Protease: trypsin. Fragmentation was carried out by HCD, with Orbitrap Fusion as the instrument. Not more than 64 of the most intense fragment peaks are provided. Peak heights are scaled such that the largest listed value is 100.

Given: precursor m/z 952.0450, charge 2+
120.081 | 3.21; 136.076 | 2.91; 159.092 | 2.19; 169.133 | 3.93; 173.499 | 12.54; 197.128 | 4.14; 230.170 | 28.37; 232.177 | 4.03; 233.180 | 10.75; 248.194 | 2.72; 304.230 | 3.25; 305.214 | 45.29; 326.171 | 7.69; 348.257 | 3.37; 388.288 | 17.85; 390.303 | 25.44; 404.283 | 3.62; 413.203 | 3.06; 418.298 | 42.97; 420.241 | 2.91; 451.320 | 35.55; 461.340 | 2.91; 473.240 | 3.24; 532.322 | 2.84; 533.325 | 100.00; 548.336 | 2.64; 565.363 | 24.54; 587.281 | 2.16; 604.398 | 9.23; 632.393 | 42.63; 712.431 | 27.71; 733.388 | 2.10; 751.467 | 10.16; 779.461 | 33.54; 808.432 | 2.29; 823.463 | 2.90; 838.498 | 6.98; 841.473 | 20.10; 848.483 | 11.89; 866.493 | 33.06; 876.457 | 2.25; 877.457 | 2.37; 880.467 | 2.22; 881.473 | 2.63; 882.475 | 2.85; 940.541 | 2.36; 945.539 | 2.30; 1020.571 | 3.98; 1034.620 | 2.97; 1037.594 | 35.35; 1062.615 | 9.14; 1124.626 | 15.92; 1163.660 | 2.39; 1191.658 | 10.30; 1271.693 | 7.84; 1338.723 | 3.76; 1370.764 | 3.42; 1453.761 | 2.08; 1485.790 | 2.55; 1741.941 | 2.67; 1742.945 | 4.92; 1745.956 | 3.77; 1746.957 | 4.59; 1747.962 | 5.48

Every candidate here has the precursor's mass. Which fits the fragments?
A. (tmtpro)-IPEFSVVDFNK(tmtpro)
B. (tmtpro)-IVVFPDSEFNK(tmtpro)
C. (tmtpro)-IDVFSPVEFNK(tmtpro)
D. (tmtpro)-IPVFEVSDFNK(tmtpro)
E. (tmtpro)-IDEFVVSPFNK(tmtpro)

C, sequence (tmtpro)-IDVFSPVEFNK(tmtpro). Matches (b and y ions) = 7 for A, 9 for B, 18 for C, 7 for D and 9 for E.

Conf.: confident, 99%
Annotated peaks:
mz,ion
120.081,Imm-F
169.133,int. PV-CO
197.128,int. PV
305.214,intact tag
326.171,int. PVE
390.303,a1
413.203,int. SPVE
418.298,b1
451.320,y1
473.240,int. PVEF
533.325,b2
548.336,y2-NH3
565.363,y2
587.281,int. PVEFN
604.398,a3
632.393,b3
712.431,y3
751.467,a4
779.461,b4
823.463,y4-H2O
838.498,a5
841.473,y4
848.483,b5-H2O
866.493,b5
940.541,y5
945.539,b6-H2O
1020.571,y6-NH3
1034.620,a7
1037.594,y6
1062.615,b7
1124.626,y7
1163.660,a8
1191.658,b8
1271.693,y8
1338.723,b9
1370.764,y9
1485.790,y10